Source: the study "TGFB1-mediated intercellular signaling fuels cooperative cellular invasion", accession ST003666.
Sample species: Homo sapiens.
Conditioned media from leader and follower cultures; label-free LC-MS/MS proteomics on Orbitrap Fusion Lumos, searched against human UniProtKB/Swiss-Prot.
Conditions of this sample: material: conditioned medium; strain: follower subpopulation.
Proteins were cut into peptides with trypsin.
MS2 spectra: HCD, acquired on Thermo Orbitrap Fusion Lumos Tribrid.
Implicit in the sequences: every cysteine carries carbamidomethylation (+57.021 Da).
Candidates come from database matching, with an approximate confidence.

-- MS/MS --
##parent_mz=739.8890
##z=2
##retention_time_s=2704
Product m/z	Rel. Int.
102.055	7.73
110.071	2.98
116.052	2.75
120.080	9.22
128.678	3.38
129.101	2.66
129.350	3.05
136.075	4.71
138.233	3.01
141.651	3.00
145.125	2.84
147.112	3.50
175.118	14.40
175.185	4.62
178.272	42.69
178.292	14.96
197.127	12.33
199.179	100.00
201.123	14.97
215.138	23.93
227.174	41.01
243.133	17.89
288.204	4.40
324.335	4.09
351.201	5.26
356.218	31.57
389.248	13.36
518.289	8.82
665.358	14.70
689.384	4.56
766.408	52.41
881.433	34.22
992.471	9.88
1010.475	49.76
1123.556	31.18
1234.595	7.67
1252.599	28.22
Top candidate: IIEIEDTFETLR (confidence 99%)
PTMs: none; Calculated mass: 1477.7664 Da; Error: -2.0 ppm; Bonds covered: 10 of 11; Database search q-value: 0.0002; Source protein: Transforming growth factor-beta-induced protein ig-h3 (TGFBI, Q15582); Residues: 246-257; Neutral mass: 1477.763 Da; Peptide ends: one end was not made by the enzyme; Residues whose order the peaks leave open: none
Fragment assignments: Imm-E 102.055, Imm-F 120.080, y1 175.118, internal TL-H2O 197.127, a2 199.179, internal TL 215.138, b2 227.174, internal IE 243.133, y2 288.204, b3 356.218, y3 389.248, y4 518.289, y5 665.358, y6 766.408, y7 881.433, y8-H2O 992.471, y8 1010.475, y9 1123.556, y10-H2O 1234.595, y10 1252.599